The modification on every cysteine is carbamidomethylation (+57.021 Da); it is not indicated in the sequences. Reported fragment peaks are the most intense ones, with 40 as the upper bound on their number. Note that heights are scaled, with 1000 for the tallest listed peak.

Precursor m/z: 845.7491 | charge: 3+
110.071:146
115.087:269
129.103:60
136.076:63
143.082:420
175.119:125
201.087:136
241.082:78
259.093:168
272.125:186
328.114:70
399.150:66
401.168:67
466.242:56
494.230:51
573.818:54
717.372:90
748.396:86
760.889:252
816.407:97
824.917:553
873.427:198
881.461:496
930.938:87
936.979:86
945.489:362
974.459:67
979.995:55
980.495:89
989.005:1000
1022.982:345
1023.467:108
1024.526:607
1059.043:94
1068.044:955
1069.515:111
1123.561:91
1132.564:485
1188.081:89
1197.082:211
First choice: AAEESASQIQSSAQ(+0.98)RLETQVSASR [0.95]
Mods: deamidation on Q14; Calculated mass: 2534.2209 Da; Matched intensity: 83%; Cleavages seen: 13 of 23; Protein's organism: Homo sapiens; Order taken from the database: S12-Q14, R15-E17, T18-S23
Assigned peaks:
m/z 115.087: a2
m/z 143.082: b2
m/z 175.119: y1
m/z 201.087: int(AE)
m/z 241.082: int(EE-H2O)
m/z 259.093: int(EE)
m/z 272.125: b3
m/z 401.168: b4
m/z 573.818: y10(2+)
m/z 717.372: y13(2+)
m/z 748.396: y7
m/z 760.889: y14(2+)
m/z 816.407: y15-NH3(2+)
m/z 824.917: y15(2+)
m/z 881.461: y16(2+)
m/z 936.979: y17-NH3(2+)
m/z 945.489: y17(2+)
m/z 979.995: y18-H2O(2+)
m/z 980.495: y18-NH3(2+)
m/z 989.005: y18(2+)
m/z 1024.526: y19(2+)
m/z 1059.043: y20-H2O(2+)
m/z 1068.044: y20(2+)
m/z 1123.561: y21-H2O(2+)
m/z 1132.564: y21(2+)
m/z 1188.081: y22-H2O(2+)
m/z 1197.082: y22(2+)

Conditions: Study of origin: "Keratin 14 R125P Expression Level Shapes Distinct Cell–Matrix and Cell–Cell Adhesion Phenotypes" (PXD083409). Organism of origin: Homo sapiens. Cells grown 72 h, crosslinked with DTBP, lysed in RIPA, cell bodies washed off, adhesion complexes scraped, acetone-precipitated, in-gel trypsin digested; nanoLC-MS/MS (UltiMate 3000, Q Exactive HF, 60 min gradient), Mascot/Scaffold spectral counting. The digest was prepared with trypsin. The instrument was Q Exactive HF.